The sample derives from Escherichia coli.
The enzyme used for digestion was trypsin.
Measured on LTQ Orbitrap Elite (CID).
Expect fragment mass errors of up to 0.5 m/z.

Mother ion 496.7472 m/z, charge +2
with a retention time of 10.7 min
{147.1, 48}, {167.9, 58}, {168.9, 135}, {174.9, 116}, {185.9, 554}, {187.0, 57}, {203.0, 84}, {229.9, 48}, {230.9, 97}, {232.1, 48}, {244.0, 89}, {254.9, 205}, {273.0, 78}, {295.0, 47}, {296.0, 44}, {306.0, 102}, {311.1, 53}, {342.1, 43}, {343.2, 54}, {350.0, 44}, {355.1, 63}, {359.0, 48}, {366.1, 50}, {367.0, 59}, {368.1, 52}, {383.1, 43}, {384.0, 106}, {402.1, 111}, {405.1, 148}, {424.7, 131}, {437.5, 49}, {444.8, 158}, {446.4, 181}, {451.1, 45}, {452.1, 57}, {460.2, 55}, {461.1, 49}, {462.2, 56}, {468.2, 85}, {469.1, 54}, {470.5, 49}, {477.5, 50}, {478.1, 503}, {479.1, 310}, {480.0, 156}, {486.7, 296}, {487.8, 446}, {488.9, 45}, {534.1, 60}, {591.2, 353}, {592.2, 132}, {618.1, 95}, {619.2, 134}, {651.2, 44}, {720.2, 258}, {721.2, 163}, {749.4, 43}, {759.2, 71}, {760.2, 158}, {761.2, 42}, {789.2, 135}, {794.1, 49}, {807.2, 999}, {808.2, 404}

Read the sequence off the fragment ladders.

With m/z 496.7472 and charge 2+, the precursor has a neutral mass of 991.480 Da.

y ions in order from the C-terminus, measured from water plus a proton (19.018):
y1 174.9: +155.9 = R
y2 306.0: +131.1 = M
y3 405.1: +99.1 = V
y4 534.1: +129.0 = E
y5 591.2: +57.1 = G
y6 720.2: +129.0 = E
y7 807.2: +87.0 = S
What is left from the last y ion to MH+: 185.3 = a gap that may be A + N, or G + K/Q (this step gives no order)

b ions read from the N-terminal end; the starting point is a proton (1.007):
b2 185.9: +184.9 = a gap that may be A + N, or G + K/Q (this step gives no order)
b3 273.0: +87.1 = S
b4 402.1: +129.1 = E

From these steps alone: [184.9 Da]SEGEVMR.

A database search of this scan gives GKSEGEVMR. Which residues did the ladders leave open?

GK accounts for the 184.9 gap (calc. 185.116).
Peptide mass: 991.476 Da (calculated).

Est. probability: 99%
Peak labels:
b2-H2O 167.9
b2-NH3 168.9
y1 174.9
b2 185.9
b3-H2O 254.9
b3 273.0
y2 306.0
b4-H2O 384.0
b4 402.1
y3 405.1
y8²⁺ 468.2
prec-H2O²⁺ 487.8
y4 534.1
y5 591.2
y5+i 592.2
y6 720.2
y7-H2O 789.2
y7 807.2
y7+i 808.2